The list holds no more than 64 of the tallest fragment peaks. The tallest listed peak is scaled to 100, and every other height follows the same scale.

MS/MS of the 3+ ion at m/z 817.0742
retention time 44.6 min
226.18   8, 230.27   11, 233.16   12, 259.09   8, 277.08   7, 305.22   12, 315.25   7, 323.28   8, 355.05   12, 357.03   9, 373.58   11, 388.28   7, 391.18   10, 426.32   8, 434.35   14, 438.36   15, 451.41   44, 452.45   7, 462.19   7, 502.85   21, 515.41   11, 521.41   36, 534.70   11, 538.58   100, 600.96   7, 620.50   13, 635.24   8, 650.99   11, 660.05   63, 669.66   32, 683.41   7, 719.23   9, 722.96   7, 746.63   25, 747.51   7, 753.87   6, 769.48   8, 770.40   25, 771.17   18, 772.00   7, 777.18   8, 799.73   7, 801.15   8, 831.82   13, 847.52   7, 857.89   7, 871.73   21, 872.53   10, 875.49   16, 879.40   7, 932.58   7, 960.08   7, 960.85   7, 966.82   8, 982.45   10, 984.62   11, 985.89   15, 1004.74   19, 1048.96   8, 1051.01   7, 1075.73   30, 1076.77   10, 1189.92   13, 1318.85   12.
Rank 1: [TMTpro]-ESPQEEANEM[Oxidation]LTTMSK[TMTpro]
Match confidence: 0.99
Modified residues: a TMTpro tag on the N-terminus, oxidation on M10 and a TMTpro tag on K16
Elemental formula: C89[13C]14H171N21[15N]4O38S2
Calculated mass: 2448.2009 Da
Explained intensity: 58%
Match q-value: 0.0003
Protein's organism: Mus musculus
Order not fixed by the main ion series: P3-Q4
Ion assignments: b1+ = 434.35; y1+ = 451.41; y1+ M+1 = 452.45; b2+ = 521.41; y2+ = 538.58; b9-H2O++ = 650.99; b9++ = 660.05; y3+ = 669.66; b4+ = 746.63; b4+ M+1 = 747.51; y4+ = 770.40; b12-H2O++ = 831.82; y5+ = 871.73; y5+ M+1 = 872.53; b5+ = 875.49; y6-H2O+ = 966.82; y6+ = 984.62; b6+ = 1004.74; b7+ = 1075.73; b7+ M+1 = 1076.77; b8+ = 1189.92; b9+ = 1318.85

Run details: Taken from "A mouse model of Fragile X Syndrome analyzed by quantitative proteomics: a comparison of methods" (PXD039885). The sample material stems from Mus musculus. Conditions of this sample: material: cerebellum; tmt mix: wild type and Fmr1 knockout. The digestion used trypsin. Fragment spectra were generated by HCD and measured on Orbitrap Eclipse. Fragment tolerance: 0.5 m/z.